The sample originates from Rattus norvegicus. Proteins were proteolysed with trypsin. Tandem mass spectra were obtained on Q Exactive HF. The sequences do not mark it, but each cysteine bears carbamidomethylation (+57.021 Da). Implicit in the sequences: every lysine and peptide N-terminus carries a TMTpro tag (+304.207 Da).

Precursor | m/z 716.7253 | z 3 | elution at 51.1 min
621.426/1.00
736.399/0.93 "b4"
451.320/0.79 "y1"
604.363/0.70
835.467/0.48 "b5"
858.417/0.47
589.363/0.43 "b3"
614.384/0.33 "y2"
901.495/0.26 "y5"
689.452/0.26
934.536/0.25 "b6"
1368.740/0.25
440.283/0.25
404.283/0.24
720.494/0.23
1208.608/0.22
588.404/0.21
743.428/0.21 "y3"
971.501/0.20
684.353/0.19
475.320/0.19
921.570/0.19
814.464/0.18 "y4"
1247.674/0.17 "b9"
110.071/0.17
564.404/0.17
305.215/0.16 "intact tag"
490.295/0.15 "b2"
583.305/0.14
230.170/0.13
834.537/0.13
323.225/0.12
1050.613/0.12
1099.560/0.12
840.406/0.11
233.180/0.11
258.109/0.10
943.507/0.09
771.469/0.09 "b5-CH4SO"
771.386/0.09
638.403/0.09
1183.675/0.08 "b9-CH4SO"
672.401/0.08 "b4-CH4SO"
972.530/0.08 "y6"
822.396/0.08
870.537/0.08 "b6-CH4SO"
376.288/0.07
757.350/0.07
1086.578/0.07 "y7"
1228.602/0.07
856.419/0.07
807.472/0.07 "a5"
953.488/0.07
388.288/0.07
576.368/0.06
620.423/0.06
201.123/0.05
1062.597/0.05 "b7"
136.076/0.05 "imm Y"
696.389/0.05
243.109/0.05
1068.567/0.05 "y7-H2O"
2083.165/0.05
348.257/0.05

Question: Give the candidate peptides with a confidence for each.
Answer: GQVM(ox)VVQNASAEYK (prob. 0.99)